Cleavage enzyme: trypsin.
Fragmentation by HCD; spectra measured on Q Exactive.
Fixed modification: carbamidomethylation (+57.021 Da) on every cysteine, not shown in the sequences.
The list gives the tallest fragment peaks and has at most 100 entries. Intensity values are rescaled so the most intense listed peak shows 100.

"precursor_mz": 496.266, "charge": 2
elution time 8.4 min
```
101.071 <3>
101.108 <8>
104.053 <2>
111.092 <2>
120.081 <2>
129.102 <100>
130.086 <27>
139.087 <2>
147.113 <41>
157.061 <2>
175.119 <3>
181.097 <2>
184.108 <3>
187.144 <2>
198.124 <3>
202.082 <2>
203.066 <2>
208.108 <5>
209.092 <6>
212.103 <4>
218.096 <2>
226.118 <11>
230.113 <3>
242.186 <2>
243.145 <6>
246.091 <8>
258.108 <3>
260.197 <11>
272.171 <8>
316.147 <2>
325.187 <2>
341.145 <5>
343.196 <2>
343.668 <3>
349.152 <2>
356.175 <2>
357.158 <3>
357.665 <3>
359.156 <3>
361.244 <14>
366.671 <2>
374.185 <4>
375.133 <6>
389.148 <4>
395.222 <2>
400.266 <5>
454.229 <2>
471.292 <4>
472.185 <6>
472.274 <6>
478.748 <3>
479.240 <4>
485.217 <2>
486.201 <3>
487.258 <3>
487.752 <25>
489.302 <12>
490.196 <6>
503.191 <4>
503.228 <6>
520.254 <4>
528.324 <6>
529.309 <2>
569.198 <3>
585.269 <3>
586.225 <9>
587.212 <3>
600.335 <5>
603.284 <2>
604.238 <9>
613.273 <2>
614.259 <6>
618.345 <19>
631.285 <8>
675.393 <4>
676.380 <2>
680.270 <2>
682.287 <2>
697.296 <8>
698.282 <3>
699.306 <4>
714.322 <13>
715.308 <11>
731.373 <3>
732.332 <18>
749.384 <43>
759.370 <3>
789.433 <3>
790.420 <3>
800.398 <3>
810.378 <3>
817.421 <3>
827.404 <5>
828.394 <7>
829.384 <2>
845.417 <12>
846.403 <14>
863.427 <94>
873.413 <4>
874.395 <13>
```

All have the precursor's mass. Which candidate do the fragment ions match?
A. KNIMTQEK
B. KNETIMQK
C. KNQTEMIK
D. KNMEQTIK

Answer: D
Series b and y, matched ions: 5 for A, 5 for B, 8 for C and 15 for D.

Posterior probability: 99%
Marked peaks: Imm-Q at 101.071; a1 at 101.108; Imm-M at 104.053; y1-H2O at 129.102; y1-NH3 at 130.086; y1 at 147.113; QT-H2O internal at 212.103; NM-CO internal at 218.096; b2-NH3 at 226.118; QT internal at 230.113; y2-H2O at 242.186; b2 at 243.145; NM internal at 246.091; EQ internal at 258.108; y2 at 260.197; b5²⁺ at 316.147; QTI-H2O internal at 325.187; EQT-H2O internal at 341.145; QTI internal at 343.196; b3-H2O at 356.175; b3-NH3 at 357.158; b6-H2O²⁺ at 357.665; EQT internal at 359.156; y3 at 361.244; b6²⁺ at 366.671; b3 at 374.185; NME internal at 375.133; MEQ internal at 389.148; y4-H2O at 471.292; y4-NH3 at 472.274; b4-H2O at 485.217; b4-NH3 at 486.201; precursor-H2O²⁺ at 487.258; precursor-NH3²⁺ at 487.752; y4 at 489.302; MEQT internal at 490.196; NMEQ internal at 503.191; b4 at 503.228; y5-H2O at 600.335; b5-H2O at 613.273; b5-NH3 at 614.259; y5 at 618.345; b5 at 631.285; b6-H2O at 714.322; b6-NH3 at 715.308; y6-H2O at 731.373; b6 at 732.332; y6 at 749.384; a7 at 817.421; b7-H2O at 827.404; b7-NH3 at 828.394; b7 at 845.417; y7-NH3 at 846.403; y7 at 863.427